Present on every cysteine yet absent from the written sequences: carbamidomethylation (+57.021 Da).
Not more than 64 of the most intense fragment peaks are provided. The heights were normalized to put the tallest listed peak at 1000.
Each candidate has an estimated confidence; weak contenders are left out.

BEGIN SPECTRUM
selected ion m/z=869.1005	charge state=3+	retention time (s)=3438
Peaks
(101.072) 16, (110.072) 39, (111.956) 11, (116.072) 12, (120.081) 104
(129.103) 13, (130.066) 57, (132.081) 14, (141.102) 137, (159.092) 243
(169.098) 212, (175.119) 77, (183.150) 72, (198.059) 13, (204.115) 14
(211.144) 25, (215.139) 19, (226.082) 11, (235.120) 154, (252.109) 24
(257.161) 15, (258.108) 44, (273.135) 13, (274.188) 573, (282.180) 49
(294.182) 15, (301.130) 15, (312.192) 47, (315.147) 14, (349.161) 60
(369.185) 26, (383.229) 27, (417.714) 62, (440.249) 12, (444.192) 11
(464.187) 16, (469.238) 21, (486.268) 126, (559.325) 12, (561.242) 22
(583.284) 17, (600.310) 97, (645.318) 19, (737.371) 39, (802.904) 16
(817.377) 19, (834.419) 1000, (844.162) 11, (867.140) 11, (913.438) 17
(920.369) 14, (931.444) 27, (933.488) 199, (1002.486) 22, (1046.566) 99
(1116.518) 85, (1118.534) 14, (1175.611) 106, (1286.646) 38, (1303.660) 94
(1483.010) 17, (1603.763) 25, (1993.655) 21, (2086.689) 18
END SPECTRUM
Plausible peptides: {"APLTGFENTANWQEIVPHNPDVR": "confident, 99%"}
Calculated monoisotopic mass: 2604.2721 Da; Error: +2.9 ppm; Bond coverage: 17 of 22; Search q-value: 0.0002; Protein: Protease 2 (ptrB, S5ZKZ4); Precursor neutral mass: 2604.280 Da; Residues the ladder does not order: A1-P2, F6-T9, P20-D21
Annotated peaks: 101.072 (Imm-Q); 110.072 (Imm-H); 120.081 (Imm-F); 141.102 (a2); 159.092 (Imm-W); 169.098 (b2); 175.119 (y1); 183.150 (internal PL-CO); 211.144 (internal PL); 215.139 (internal LT); 235.120 (y4-NH3^2+); 252.109 (internal HN); 257.161 (y2-NH3); 258.108 (internal QE); 273.135 (internal NW-CO); 274.188 (y2); 282.180 (b3); 294.182 (internal PLT-H2O); 301.130 (internal NW); 312.192 (internal PLT); 315.147 (internal WQ); 349.161 (internal PHN); 369.185 (y6^2+); 383.229 (b4); 417.714 (y7^2+); 440.249 (b5); 464.187 (internal HNPD); 469.238 (y4-NH3); 486.268 (y4); 561.242 (internal PHNPD); 583.284 (y5-NH3); 600.310 (y5); 645.318 (internal PLTGFE); 737.371 (y6); 834.419 (y7); 913.438 (b9-H2O); 931.444 (b9); 933.488 (y8); 1002.486 (b10); 1046.566 (y9); 1116.518 (b11); 1175.611 (y10); 1286.646 (y11-NH3); 1303.660 (y11)

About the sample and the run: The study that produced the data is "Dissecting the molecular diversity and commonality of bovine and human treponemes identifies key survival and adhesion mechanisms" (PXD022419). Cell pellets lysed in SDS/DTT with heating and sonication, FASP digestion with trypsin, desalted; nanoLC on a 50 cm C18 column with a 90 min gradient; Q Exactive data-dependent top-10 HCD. Conditions of this sample: organism: Treponema pedis; material: cell pellet. The digestion used trypsin. Instrument = Q Exactive.